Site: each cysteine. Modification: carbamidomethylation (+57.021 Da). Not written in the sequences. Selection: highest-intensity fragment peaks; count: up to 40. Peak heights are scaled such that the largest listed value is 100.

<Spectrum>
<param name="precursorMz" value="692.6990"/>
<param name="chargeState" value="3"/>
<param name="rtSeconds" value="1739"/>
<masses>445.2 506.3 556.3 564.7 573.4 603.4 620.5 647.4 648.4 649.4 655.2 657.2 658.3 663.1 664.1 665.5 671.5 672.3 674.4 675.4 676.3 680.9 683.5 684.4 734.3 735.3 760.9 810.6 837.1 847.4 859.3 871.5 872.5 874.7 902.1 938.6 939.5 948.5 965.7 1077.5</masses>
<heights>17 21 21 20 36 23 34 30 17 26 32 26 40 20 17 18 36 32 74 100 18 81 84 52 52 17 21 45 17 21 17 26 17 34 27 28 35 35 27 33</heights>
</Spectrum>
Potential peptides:
* LSQKVDSIKETLSNEEQK 99%
Mods: none; Intensity explained: 40%; Bonds covered: 14 of 17; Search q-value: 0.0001; Measured neutral mass: 2075.075 Da
Ion assignments: b5 (556.3) | y10^2 (603.4) | y5 (647.4) | y17^3 (655.2) | b12-H2O^2 (663.1) | b6 (671.5) | y6 (734.3) | y6 M+1 (735.3) | y13^2 (760.9) | y14^2 (810.6) | b15^2 (837.1) | y7 (847.4) | b8 (871.5) | b8 M+1 (872.5) | y15^2 (874.7) | y16^2 (938.6) | y8 (948.5) | b17^2 (965.7) | y9 (1077.5)

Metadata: Species of origin: Chlamydomonas reinhardtii. Recorded for this sample: run type: fraction series; material: whole cells; fraction: 50. The digest was prepared with trypsin. The peptide ions were fragmented by CID. Expect fragment mass errors of up to 0.5 m/z.